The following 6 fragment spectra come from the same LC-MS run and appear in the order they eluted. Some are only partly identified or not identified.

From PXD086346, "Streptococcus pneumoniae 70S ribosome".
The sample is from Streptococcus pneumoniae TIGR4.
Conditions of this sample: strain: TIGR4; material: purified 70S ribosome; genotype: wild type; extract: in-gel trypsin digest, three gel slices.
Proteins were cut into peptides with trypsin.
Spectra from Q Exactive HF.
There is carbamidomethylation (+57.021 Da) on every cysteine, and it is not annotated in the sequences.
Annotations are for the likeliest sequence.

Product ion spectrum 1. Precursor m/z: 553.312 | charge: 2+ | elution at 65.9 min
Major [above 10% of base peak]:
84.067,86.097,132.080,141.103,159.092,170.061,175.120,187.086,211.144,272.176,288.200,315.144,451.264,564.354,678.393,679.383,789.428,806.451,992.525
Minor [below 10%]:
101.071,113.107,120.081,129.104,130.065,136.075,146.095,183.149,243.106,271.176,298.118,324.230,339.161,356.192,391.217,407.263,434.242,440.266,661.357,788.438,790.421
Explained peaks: 175.12: y1, 288.20: y2, 451.26: y3, 564.35: y4, 678.39: y5, 806.45: y6, 992.53: y7, 271.18: y2-17, 434.24: y3-17, 661.36: y5-17, 789.43: y6-17, 272.18: a2, 315.14: internal WQ, 356.19: internal QNL, 86.10: L/I immonium, 101.07: Q immonium, 136.08: Y immonium, 159.09: W immonium
ID: IWQNLYLR, firm, 99%
Chemical formula: C53H80N14O12 | Explained intensity: 58% | Backbone bonds with an ion: 7 of 7 | Organism: Streptococcus pneumoniae

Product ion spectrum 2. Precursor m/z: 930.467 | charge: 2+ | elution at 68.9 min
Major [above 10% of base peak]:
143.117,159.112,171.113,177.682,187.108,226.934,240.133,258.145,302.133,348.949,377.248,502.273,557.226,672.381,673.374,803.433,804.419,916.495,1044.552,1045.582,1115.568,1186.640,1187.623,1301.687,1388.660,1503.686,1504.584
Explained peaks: 502.27: y4, 672.38: y6, 803.43: y7, 916.50: y8, 1044.55: y9, 1186.64: y11, 1301.69: y12, 171.11: b2, 258.15: b3, 240.13: b3-18, 143.12: a2, 159.11: internal VS-28, 187.11: internal VS, 302.13: internal SVD
ID: AVSVDSDAAQLMGINVNR, firm, 99%
Chemical formula: C76H130N24O28S | Explained intensity: 65% | Backbone bonds with an ion: 9 of 17 | Organism: Streptococcus pneumoniae

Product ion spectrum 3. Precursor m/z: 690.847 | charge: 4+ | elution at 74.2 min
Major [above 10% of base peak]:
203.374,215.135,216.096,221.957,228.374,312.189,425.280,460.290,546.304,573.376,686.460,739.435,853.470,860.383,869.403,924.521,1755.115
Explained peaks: 546.30: y4, 869.40: y14(2+), 312.19: b3, 425.28: b4, 739.44: b8, 853.47: b9, 924.52: b10, 860.38: y14-18(2+), 216.10: internal SQ
ID: TPLIVSGANAVETSQLYHM[Oxidation]ADHYVK, good, 90%
Chemical formula: C122H190N32O39S | Explained intensity: 58% | Backbone bonds with an ion: 7 of 24 | Organism: Streptococcus pneumoniae

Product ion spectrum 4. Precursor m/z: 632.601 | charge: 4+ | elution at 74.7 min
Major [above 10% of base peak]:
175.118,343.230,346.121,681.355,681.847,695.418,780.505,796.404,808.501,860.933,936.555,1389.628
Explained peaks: 175.12: y1, 681.36: y12(2+), 796.40: y14(2+), 695.42: b7, 808.50: b8, 936.56: b9, 780.51: a8
ID: VTRPALGIQMVNLSNVSTSDIRR, tentative, 60%; else other, tentative, 40%

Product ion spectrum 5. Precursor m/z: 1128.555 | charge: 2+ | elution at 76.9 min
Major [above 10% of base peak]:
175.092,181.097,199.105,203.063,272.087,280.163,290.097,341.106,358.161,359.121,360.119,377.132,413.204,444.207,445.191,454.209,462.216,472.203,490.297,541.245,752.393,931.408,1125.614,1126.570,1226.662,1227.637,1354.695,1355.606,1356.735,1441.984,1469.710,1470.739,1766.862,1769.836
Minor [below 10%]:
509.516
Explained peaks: 490.30: y4, 752.39: y6, 1125.61: y9, 1226.66: y10, 1354.70: y11, 1469.71: y12, 1766.86: y15, 290.10: b3, 377.13: b4, 272.09: b3-18, 359.12: b4-18, 472.20: b5-18, 413.20: internal DSIP, 444.21: internal TVDQ
ID: SSDSIPTVDQTPYIFDTTIR, good, 90%
Chemical formula: C99H154N24O36 | Explained intensity: 60% | Backbone bonds with an ion: 9 of 19 | Organism: Streptococcus pneumoniae

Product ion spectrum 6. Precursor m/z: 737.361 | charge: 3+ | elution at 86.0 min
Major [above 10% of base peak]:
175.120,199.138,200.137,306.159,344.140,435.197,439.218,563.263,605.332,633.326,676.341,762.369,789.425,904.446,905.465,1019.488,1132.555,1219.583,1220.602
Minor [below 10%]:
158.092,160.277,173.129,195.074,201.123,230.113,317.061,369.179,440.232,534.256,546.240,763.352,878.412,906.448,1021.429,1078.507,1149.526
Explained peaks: 175.12: y1, 306.16: y2, 435.20: y3, 563.26: y4, 676.34: y5, 789.43: y6, 904.45: y7, 1019.49: y8, 1132.56: y9, 1219.58: y10, 534.26: b4, 633.33: b5, 762.37: b6, 1078.51: b9, 158.09: y1-17, 546.24: y4-17, 369.18: b3-18, 605.33: a5, 173.13: internal SL-28, 201.12: internal SL, 230.11: internal TQ
ID: KEEFVETQSLDDLIQEMR, firm, 99%
Chemical formula: C94H152N24O35S | Explained intensity: 63% | Backbone bonds with an ion: 13 of 17 | Organism: Streptococcus pneumoniae